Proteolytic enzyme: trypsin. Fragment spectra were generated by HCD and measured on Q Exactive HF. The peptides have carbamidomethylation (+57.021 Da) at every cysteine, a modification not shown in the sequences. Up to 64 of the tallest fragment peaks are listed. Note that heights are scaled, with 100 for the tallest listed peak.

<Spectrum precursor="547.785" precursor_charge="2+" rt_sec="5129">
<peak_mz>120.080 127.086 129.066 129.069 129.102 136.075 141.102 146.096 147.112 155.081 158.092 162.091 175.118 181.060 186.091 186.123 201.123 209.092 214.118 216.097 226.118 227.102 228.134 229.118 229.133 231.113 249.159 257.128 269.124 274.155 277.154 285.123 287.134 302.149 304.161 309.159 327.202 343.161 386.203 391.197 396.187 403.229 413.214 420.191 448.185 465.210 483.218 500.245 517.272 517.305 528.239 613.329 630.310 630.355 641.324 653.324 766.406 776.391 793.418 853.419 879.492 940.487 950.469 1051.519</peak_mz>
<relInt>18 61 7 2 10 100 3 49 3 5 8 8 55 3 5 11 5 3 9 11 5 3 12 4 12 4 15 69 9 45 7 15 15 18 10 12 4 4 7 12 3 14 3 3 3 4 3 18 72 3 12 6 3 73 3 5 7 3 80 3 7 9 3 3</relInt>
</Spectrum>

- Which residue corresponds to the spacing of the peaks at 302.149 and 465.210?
  Here the gap is 163.061, a match for tyrosine (Y) with its residue mass of 163.063.

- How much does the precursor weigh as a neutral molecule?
  1093.555 Da, the result of (m/z minus 1.00728) times 2.

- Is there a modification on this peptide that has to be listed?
  Yes, this peptide has an acetaldehyde adduct on the N-terminus.

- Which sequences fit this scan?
  (+26)-QFYINVER
How sure: probable

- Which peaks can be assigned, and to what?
  175.118 (y1 +R); 304.161 (y2 +E); 403.229 (y3 +V); 517.272 (y4 +N); 630.355 (y5 +I); 793.418 (y6 +Y); 940.487 (y7 +F); 155.081 (b1 +(+26)-Q); 302.149 (b2 +F); 465.210 (b3 +Y); 158.092 (y1-NH3); 287.134 (y2-NH3); 386.203 (y3-NH3); 500.245 (y4-NH3); 613.329 (y5-NH3); 776.391 (y6-NH3); 285.123 (b2-NH3); 448.185 (b3-NH3); 127.086 (a1); 274.155 (a2); 186.123 (int. NV-CO); 201.123 (int. VE-CO); 214.118 (int. NV); 228.134 (int. IN); 229.118 (int. VE); 249.159 (int. YI-CO); 277.154 (int. YI); 327.202 (int. INV); 343.161 (int. NVE); 391.197 (int. YIN); 120.080 (imm(F)); 136.075 (imm(Y))

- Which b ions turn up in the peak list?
  b1, b2 and b3.

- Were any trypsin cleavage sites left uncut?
  No site was missed.

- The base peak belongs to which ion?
  The peak at m/z 136.075 is assigned to imm(Y), which represents the immonium ion of tyrosine.